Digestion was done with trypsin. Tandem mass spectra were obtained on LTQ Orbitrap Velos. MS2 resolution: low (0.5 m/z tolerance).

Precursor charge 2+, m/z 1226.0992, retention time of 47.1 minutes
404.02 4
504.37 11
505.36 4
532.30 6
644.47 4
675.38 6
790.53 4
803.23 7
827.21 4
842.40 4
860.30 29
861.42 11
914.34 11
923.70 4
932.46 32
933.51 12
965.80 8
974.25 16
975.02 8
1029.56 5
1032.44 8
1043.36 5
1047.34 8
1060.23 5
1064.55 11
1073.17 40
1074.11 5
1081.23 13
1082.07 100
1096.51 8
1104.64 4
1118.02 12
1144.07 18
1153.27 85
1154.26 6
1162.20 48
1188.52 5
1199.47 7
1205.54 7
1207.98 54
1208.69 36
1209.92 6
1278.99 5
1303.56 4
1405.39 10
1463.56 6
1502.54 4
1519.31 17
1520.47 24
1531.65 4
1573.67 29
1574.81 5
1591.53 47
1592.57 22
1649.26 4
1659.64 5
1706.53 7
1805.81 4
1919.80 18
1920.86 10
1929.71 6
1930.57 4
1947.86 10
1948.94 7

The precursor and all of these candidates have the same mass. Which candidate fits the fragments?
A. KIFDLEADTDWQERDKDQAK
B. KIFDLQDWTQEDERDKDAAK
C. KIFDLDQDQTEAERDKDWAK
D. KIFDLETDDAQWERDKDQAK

B (KIFDLQDWTQEDERDKDAAK).

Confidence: 0.99
What each peak is: 404.02: y4+ | 532.30: y5+ +K | 803.23: y7+ +RD | 932.46: y8+ +E | 1047.34: y9+ +D | 1405.39: y12+ +TQE | 1591.53: y13+ +W | 1706.53: y14+ +D | 1947.86: y16+ +LQ | 974.25: y16++ | 1162.20: y19++ +IFD | 504.37: b4+ | 860.30: b7+ +LQD | 1519.31: b12+ | 1919.80: b15+ +ERD | 1082.07: b17++ +KD | 914.34: y8-H2O+ | 1573.67: y13-H2O+ | 1929.71: y16-H2O+ | 1096.51: y18-H2O++ | 842.40: b7-H2O+ | 1502.54: b12-NH3+ | 1144.07: b19-H2O++ | 1153.27: b19++ or y19-H2O++ | 505.36: b4+ isotope | 861.42: b7+ isotope | 933.51: y8+ isotope | 1574.81: y13-H2O+ isotope | 1592.57: y13+ isotope | 1920.86: b15+ isotope | 1930.57: y16-H2O+ isotope | 1948.94: y16+ isotope